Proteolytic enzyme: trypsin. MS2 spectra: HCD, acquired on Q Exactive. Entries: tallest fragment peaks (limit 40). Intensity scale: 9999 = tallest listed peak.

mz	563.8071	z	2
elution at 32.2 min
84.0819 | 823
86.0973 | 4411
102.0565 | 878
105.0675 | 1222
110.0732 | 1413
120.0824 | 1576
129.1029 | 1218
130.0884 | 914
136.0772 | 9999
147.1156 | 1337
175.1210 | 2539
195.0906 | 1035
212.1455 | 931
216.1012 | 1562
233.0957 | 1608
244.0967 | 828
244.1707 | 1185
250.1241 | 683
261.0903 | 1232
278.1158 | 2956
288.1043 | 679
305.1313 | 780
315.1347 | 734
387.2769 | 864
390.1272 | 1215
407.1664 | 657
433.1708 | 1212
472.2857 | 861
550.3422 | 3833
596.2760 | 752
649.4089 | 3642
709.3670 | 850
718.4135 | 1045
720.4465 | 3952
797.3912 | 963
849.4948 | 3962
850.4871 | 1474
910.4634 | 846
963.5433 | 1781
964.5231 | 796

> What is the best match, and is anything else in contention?
YNEAVYLVR [99%]

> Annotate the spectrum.
86.0973: L/I immonium
102.0565: E immonium
136.0772: Y immonium
175.1210: y1
216.1012: NE-CO internal
244.0967: NE internal
250.1241: a2
261.0903: b2-NH3
278.1158: b2
315.1347: NEA internal
387.2769: y3
390.1272: b3-NH3
407.1664: b3
550.3422: y4
649.4089: y5
720.4465: y6
849.4948: y7
963.5433: y8

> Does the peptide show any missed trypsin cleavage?
Missed cleavages: none.

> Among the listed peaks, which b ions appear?
b2 and b3.

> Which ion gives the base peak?
Peak m/z 136.0772 -> Y immonium: the immonium ion of tyrosine.

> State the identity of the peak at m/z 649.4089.
The ion y5 gives the peak at m/z 649.4089; it corresponds to the last 5 residues (VYLVR), charge 1+.